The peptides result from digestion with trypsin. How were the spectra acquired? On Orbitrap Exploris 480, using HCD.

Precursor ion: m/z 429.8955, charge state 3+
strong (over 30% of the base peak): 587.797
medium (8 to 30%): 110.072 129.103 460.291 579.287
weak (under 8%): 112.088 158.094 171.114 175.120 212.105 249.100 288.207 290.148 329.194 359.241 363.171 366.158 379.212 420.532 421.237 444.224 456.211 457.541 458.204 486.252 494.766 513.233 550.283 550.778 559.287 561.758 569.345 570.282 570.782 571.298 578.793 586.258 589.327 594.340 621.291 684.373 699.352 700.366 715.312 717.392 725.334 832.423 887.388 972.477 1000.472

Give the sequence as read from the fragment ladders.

Precursor neutral mass is 1286.665 Da (m/z 429.8955, charge state 3+).

Reading from the C-terminal end, the y series starts at water plus a proton (19.018):
y1 175.120: +156.102 = R
y2 288.207: +113.087 = L/I
y3 359.241: +71.034 = A
y4 460.291: +101.050 = T
y5 589.327: +129.036 = E
y6 717.392: +128.065 = Q
y7 832.423: +115.031 = D
Interval from the last y ion to the full peptide (MH+): 455.25 = unidentified residues

In the b series, reading runs from the N-terminus and begins at a proton (1.007):
b2 171.114: +170.107 = perhaps A + V, or G + L/I (order unknown)
b? 699.352: +528.238 = unidentified residues
b? 1000.472: +301.120 = perhaps D + W (order unknown)
From the last b ion up to MH+ less water: 269.19 = perhaps L/I + R (order unknown)

The complement of y 832.423 lies 285.14 from b 171.114: perhaps E + R, or V + W (order unknown)

That gives [170.107][285.14]DQETALR; these steps do not settle the rest. Read L as L or I.

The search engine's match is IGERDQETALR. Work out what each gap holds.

IG weighs 170.106, for the gap of 170.107.
ER weighs 285.144, for the gap of 285.14.
The peptide's calculated mass is 1286.658 Da.

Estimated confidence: near certain, 99%
Explained peaks:
m/z 112.088: immonium R-17
m/z 158.094: y1-17
m/z 171.114: b2
m/z 175.120: y1
m/z 288.207: y2
m/z 359.241: y3
m/z 456.211: b8-18^2
m/z 458.204: internal GERD
m/z 460.291: y4
m/z 486.252: y8-17^2
m/z 494.766: y8^2
m/z 550.283: y9-18^2
m/z 550.778: y9-17^2
m/z 559.287: y9^2
m/z 578.793: y10-18^2
m/z 579.287: y10-17^2
m/z 587.797: y10^2
m/z 589.327: y5
m/z 699.352: b6
m/z 700.366: y6-17
m/z 717.392: y6
m/z 832.423: y7
m/z 972.477: a9
m/z 1000.472: b9